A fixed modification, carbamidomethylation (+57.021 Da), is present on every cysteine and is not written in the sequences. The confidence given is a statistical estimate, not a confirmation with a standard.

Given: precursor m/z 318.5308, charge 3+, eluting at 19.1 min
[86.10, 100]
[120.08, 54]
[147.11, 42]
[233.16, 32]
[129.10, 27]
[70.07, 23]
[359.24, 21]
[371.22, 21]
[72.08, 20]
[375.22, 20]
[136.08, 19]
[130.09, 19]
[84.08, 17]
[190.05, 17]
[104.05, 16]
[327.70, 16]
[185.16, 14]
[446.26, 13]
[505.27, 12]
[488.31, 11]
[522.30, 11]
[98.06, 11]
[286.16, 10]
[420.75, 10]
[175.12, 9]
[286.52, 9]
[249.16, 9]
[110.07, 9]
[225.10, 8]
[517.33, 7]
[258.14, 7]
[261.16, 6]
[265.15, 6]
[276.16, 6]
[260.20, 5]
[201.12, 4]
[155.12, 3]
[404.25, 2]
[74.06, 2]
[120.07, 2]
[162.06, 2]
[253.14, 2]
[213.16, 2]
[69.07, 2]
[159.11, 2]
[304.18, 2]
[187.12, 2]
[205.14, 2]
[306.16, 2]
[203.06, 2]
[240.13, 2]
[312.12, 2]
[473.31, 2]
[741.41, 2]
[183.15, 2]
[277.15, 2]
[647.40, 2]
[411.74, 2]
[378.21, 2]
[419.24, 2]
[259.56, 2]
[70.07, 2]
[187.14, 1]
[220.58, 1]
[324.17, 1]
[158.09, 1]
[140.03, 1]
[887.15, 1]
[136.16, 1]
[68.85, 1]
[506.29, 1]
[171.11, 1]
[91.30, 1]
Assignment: IVSHLGSLK (prob. 99%)
Mods: none; Chemical formula: C43H76N12O12; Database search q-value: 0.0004; Source protein: Hydroxymethylglutaryl-CoA synthase (PSYICH_LOCUS77, A0A9P0G6E1); Species: Psylliodes chrysocephalus
Peak annotations: y1 at 147.11, y1++ at 74.06, y2 at 260.20, y4 at 404.25, y5 at 517.33, y6++ at 327.70, y7++ at 371.22, y8++ at 420.75, b2 at 213.16, b6++ at 304.18, y1-H2O at 129.10, y1-NH3 at 130.09, y8-H2O++ at 411.74, b4-H2O at 419.24, a2 at 185.16, internal-LGS-H2O at 240.13, internal-LGS at 258.14, internal-VSH-H2O at 306.16, internal-VSH at 324.17, Imm-V at 72.08, Imm-K-NH3 at 84.08, Imm-L/I at 86.10, Imm-H at 110.07

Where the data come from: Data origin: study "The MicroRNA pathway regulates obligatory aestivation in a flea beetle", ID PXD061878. The sample comes from Psylliodes chrysocephalus. Sample details: material: whole body, adult females (pool of 4). enzyme=trypsin. Fragmentation by HCD; spectra measured on Q Exactive.